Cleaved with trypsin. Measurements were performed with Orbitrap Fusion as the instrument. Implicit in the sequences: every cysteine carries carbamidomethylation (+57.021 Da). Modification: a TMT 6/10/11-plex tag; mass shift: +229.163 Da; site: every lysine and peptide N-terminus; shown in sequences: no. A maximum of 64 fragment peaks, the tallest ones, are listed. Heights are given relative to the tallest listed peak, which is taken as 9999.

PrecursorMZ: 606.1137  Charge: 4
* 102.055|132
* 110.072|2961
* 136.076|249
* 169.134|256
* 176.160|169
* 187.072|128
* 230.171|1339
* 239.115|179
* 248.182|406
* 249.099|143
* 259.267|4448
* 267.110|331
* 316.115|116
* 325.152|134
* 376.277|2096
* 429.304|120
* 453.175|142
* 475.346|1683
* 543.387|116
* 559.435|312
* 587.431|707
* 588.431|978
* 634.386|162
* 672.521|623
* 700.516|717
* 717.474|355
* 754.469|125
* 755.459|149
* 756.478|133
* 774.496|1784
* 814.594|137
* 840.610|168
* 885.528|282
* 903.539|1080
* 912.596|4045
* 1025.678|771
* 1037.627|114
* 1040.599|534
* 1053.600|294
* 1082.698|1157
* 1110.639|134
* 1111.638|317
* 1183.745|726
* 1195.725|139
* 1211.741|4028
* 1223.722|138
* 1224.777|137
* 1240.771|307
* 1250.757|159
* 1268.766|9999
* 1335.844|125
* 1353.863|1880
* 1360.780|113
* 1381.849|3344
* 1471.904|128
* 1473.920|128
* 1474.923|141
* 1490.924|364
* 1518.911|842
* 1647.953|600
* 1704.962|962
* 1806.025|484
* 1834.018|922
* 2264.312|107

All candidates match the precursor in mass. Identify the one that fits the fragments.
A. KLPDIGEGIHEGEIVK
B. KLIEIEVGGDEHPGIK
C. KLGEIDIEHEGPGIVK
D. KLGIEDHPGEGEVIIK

The answer is A.

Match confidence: almost certain
Marked peaks: 376.277 (y1), 475.346 (y2), 588.431 (y3), 717.474 (y4), 774.496 (y5), 903.539 (y6), 1040.599 (y7), 587.431 (b1), 700.516 (b2), 912.596 (b4), 1025.678 (b5), 1082.698 (b6), 1211.741 (b7), 1268.766 (b8), 1381.849 (b9), 1518.911 (b10), 1647.953 (b11), 1704.962 (b12), 1834.018 (b13), 756.478 (y5-H2O), 885.528 (y6-H2O), 1250.757 (b8-H2O), 559.435 (a1), 672.521 (a2), 1183.745 (a7), 1240.771 (a8), 1353.863 (a9), 1490.924 (a10), 1806.025 (a13), 187.072 (int GE), 239.115 (int HE-CO), 249.099 (int HE-H2O), 267.110 (int HE), 316.115 (int EGE), 453.175 (int HEGE), 102.055 (imm E), 110.072 (imm H), 230.171 (whole tag)